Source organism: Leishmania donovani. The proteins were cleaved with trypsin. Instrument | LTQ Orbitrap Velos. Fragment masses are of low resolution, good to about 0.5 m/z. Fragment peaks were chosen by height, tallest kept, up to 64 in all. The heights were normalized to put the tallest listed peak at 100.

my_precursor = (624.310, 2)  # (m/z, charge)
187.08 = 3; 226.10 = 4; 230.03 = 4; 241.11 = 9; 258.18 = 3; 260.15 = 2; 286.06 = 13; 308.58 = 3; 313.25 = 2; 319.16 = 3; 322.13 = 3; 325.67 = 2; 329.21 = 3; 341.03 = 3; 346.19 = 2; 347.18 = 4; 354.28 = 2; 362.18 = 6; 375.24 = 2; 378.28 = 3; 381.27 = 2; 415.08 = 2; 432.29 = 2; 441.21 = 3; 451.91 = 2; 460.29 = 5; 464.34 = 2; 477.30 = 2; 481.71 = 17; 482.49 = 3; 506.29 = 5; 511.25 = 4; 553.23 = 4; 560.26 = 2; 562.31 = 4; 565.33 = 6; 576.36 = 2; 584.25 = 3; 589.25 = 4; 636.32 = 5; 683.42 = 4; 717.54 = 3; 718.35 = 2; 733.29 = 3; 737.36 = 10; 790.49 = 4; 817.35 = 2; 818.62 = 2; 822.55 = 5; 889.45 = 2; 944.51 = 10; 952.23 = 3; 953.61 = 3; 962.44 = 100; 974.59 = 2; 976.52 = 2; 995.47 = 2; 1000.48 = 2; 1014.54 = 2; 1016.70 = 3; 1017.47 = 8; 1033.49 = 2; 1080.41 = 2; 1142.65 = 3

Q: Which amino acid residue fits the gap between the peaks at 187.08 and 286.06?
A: Peak-to-peak difference 98.98; matches valine (V), residue mass 99.07.

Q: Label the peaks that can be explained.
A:
322.13 y_2 +FR
565.33 y_4 +EN
636.32 y_5 +A
737.36 y_6 +T
962.44 y_8 +PQ
481.71 y_8^2
187.08 b_2 +DA
286.06 b_3 +V
511.25 b_5 +PQ
683.42 b_7 +TA
944.51 y_8-H2O
258.18 a_3

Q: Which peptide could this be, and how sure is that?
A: DAVPQTAENFR, 0.99

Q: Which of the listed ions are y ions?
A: y2, y4, y5, y6 and y8.

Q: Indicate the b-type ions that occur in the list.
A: b2, b3, b5 and b7.

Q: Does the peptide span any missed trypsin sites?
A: No missed cleavages.

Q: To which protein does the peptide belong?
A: Peptidyl-prolyl cis-trans isomerase (CGC20_26780, A0A3S7WYY5), residues 37 to 47 (shared; other genes: 1).